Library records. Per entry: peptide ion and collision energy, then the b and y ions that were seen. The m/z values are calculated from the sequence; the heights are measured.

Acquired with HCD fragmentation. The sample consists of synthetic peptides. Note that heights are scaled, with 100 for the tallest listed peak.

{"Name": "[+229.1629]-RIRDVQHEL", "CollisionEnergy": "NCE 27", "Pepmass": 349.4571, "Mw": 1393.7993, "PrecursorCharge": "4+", "data": [[567.838, 16, "b7++"], [499.309, 100, "b6++"], [435.280, 11, "b5++"], [421.909, 32, "b8+++"], [398.203, 2, "y3"], [385.745, 18, "b4++"], [378.895, 55, "b7+++"], [333.208, 27, "b6+++"], [328.232, 4, "b3++"], [290.522, 2, "b5+++"], [257.499, 12, "b4+++"], [219.157, 1, "b3+++"], [193.639, 1, "b1++"], [132.102, 16, "y1"]]}

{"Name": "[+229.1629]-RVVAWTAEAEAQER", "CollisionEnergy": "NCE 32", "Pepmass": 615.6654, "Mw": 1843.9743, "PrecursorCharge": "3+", "data": [[1013.609, 5, "b7"], [1004.464, 21, "y9"], [942.572, 6, "b6"], [903.417, 52, "y8"], [841.525, 15, "b5"], [835.939, 14, "b13++"], [832.380, 54, "y7"], [771.417, 13, "b12++"], [707.388, 28, "b11++"], [703.337, 77, "y6"], [671.869, 55, "b10++"], [655.445, 16, "b4"], [632.300, 48, "y5"], [607.348, 53, "b9++"], [571.830, 100, "b8++"], [507.308, 61, "b7++"], [503.257, 56, "y4"], [471.790, 70, "b6++"], [452.212, 5, "y8++"], [432.220, 14, "y3"], [421.266, 43, "b5++"], [386.271, 4, "b1"], [328.226, 13, "b4++"], [304.162, 11, "y2"], [292.708, 9, "b3++"], [243.174, 5, "b2++"], [193.639, 7, "b1++"], [175.119, 54, "y1"]]}

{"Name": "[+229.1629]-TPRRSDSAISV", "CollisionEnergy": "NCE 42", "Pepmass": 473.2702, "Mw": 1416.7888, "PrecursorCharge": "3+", "data": [[1100.601, 3, "b8"], [607.346, 8, "b9++"], [550.804, 71, "b8++"], [515.286, 100, "b7++"], [476.271, 3, "y5"], [471.770, 100, "b6++"], [414.256, 11, "b5++"], [370.740, 16, "b4++"], [331.218, 26, "b1"], [292.690, 5, "b3++"], [205.118, 92, "y2"], [118.086, 71, "y1"]]}

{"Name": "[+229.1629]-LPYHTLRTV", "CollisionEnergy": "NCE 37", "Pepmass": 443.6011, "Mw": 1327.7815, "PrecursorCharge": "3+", "data": [[889.489, 2, "y7"], [726.426, 8, "y6"], [603.370, 39, "b3"], [589.367, 40, "y5"], [493.775, 1, "y8++"], [488.319, 14, "y4"], [440.307, 16, "b2"], [421.242, 3, "b5++"], [375.235, 4, "y3"], [370.718, 3, "b4++"], [363.716, 5, "y6++"], [343.254, 100, "b1"], [219.134, 2, "y2"], [118.086, 1, "y1"], [110.071, 89, "imm. H"]]}

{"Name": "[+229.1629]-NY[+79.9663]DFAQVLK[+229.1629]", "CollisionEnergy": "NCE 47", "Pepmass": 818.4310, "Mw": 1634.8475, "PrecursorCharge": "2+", "data": [[1048.434, 12, "b6"], [920.375, 25, "b5"], [849.338, 27, "b4"], [787.524, 6, "y5"], [702.270, 100, "b3"], [588.428, 13, "y3"], [587.243, 20, "b2"], [489.360, 33, "y2"], [376.276, 74, "y1"], [344.213, 49, "b1"]]}

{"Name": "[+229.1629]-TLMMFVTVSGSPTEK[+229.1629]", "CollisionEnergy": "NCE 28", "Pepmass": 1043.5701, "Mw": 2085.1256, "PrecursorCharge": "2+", "data": [[1710.864, 1, "b14"], [1511.798, 7, "y12"], [1383.721, 12, "b11"], [1380.757, 15, "y11"], [1296.689, 2, "b10"], [1239.668, 16, "b9"], [1233.689, 19, "y10"], [1152.636, 22, "b8"], [1134.620, 81, "y9"], [1053.567, 35, "b7"], [1033.573, 31, "y8"], [952.520, 75, "b6"], [934.504, 100, "y7"], [853.451, 59, "b5"], [847.472, 48, "y6"], [790.451, 19, "y5"], [706.383, 65, "b4"], [703.419, 82, "y4"], [606.366, 2, "y3"], [575.342, 67, "b3"], [567.814, 2, "y9++"], [505.318, 12, "y2"], [444.302, 48, "b2"], [376.276, 64, "y1"], [331.218, 32, "b1"]]}